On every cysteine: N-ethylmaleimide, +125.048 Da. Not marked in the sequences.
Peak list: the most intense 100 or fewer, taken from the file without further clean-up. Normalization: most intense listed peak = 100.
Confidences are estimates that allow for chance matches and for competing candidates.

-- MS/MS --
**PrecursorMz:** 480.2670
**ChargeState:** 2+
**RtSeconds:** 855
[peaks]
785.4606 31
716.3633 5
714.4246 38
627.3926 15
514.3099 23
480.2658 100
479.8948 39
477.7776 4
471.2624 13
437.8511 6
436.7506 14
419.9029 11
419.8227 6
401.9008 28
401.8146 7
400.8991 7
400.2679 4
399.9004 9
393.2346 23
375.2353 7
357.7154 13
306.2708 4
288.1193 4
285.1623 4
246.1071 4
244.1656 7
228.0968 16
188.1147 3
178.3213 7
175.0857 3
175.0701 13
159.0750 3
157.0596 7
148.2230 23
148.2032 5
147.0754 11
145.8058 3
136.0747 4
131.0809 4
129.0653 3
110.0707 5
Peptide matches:
1) SSASLNRPK (0.99)
PTMs: none | Precursor error: -0.2 ppm | Intensity explained: 64% | Bonds covered: 7 of 8 | Observed mass: 958.519 Da | Specificity: one end was not made by the enzyme | Order not fixed by the main ion series: P8-K9
Fragment ions:
* 131.0809 = internal SA-CO
* 147.0754 = a2
* 157.0596 = b2-H2O
* 159.0750 = internal SA
* 175.0701 = b2
* 228.0968 = b3-H2O
* 244.1656 = y2
* 246.1071 = b3
* 357.7154 = y6++
* 393.2346 = y7++
* 400.2679 = y3
* 436.7506 = y8++
* 471.2624 = parent-H2O++
* 480.2658 = parent++
* 514.3099 = y4
* 627.3926 = y5
* 714.4246 = y6
* 716.3633 = b7
* 785.4606 = y7

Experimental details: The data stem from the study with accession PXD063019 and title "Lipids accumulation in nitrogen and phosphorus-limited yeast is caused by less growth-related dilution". The study's record names Yarrowia lipolytica and Rhodotorula toruloides. Experimental condition: strain: IFO0880; material: cells; method: label-free data-dependent acquisition, Orbitrap Fusion Lumos. The peptides result from digestion with trypsin. Which fragmentation method? HCD.